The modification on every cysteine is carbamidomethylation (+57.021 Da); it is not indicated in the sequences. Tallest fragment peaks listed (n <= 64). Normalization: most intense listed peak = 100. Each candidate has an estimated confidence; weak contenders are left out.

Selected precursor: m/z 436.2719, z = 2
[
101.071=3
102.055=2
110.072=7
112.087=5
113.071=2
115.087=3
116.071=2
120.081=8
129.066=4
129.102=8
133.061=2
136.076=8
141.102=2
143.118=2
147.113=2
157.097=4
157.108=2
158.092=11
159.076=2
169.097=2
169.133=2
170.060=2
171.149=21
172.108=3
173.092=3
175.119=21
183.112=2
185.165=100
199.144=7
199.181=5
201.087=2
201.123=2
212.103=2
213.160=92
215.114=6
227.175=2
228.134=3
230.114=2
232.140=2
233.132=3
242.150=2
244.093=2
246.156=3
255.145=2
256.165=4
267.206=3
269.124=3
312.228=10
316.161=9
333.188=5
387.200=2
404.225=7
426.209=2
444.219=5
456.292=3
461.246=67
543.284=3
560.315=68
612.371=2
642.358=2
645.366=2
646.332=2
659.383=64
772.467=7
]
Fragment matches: y1 175.119; y2 232.140; y3 333.188; y4 404.225; y5 461.246; y6 560.315; y7 659.383; y8 772.467; b2 213.160; b3 312.228; y1-H2O 157.108; y1-NH3 158.092; y2-NH3 215.114; y3-NH3 316.161; y4-NH3 387.200; y5-NH3 444.219; y6-NH3 543.284; y7-NH3 642.358; a2 185.165; internal GA-CO 101.071; internal GA 129.066; internal VG-CO 129.102; internal VG 157.097; internal TG 159.076; internal VV-CO 171.149; internal AT 173.092; internal VV 199.144; internal GAT-H2O 212.103; internal VGA 228.134; internal GAT 230.114; internal VVG 256.165; Imm-R-NH3 112.087
Proposed sequence: VLVVGATGR
Match confidence: very strong
Molecular formula: C38H70N12O11
Calculated monoisotopic mass: 870.5287 Da
Share of listed intensity explained: 86%
Bond coverage: 8 of 8
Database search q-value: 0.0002
Source protein: Nucleoside-diphosphate-sugar epimerases-like (Synpcc7942_0501, Q31QY6)
Protein positions: 3-11
Taxon: Synechococcus elongatus
Order taken from the database: none

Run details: Source organism: Synechococcus elongatus PCC 7942 = FACHB-805. The sample: strain: PCC 7942; material: isolated thylakoid membranes; genotype: wild type; medium: BG11; treatment: growth light (40 µmol photons m-2 s-1); time: 14 days. The proteins had been digested by trypsin. Instrument | Q Exactive.